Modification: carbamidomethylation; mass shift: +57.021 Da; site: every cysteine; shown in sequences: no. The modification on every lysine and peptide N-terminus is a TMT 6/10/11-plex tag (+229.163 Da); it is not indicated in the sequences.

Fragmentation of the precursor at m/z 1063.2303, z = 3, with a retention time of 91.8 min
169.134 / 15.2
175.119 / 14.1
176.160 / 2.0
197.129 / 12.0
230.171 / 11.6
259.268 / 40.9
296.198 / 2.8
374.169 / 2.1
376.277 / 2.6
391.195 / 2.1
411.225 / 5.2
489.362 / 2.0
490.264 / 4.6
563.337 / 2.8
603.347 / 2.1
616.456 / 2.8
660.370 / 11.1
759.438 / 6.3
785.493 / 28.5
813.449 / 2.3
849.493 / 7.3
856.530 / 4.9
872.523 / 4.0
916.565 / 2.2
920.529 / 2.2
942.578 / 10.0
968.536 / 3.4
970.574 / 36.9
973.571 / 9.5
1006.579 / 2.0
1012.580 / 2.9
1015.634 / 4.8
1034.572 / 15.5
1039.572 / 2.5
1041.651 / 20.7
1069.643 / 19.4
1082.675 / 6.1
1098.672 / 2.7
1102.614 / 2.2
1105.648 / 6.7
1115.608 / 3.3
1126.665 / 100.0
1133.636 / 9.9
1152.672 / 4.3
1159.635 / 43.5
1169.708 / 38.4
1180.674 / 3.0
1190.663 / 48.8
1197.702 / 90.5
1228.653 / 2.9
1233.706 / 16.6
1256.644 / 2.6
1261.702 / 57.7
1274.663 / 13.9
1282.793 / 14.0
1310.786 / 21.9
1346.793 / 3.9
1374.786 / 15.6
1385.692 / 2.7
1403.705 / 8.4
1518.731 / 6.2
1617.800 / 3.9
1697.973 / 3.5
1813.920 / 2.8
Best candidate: M[Oxidation]KDANVGAIPVVDEDGETLVGIVTDR
Chance of being right: 90%
Modified residues: oxidation on M1
Chemical formula: C131[13C]8H233N33[15N]2O47S
Error: -4.9 ppm
Matched intensity: 76%
Bond coverage: 21 of 25
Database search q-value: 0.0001
Protein: Uncharacterized protein YlbB (ylbB, O34682)
Protein positions: 28-53
Taxon: Bacillus subtilis
Observed mass: 3186.669 Da
Annotated peaks: 175.119 = y1, 230.171 = tag ion, 296.198 = int. PVV, 374.169 = y3-NH3, 391.195 = y3, 411.225 = int. PVVD, 490.264 = y4, 603.347 = y5, 660.370 = y6, 759.438 = y7, 785.493 = b3-CH4SO, 849.493 = b3, 856.530 = b4-CH4SO, 872.523 = y8, 920.529 = b4, 970.574 = b5-CH4SO, 973.571 = y9, 1006.579 = a5, 1034.572 = b5, 1069.643 = b6-CH4SO, 1102.614 = y10, 1105.648 = a6, 1126.665 = b7-CH4SO, 1133.636 = b6, 1159.635 = y11, 1190.663 = b7, 1197.702 = b8-CH4SO, 1233.706 = a8, 1256.644 = y12-H2O, 1261.702 = b8, 1274.663 = y12, 1310.786 = b9-CH4SO, 1346.793 = a9, 1374.786 = b9, 1385.692 = y13-H2O, 1403.705 = y13, 1518.731 = y14, 1617.800 = y15, 1813.920 = y17

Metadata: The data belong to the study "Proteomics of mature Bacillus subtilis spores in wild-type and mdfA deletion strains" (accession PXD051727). The sample originates from Bacillus subtilis PY79. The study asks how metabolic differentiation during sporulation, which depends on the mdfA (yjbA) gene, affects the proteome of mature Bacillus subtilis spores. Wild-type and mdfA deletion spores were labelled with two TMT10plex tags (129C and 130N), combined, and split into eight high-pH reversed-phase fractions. Sample details: strain: PY79; material: mature spores; extract: high pH reversed-phase peptide fraction; fraction: 3. Peptides were produced with trypsin as the protease. Spectrometer: Orbitrap Fusion.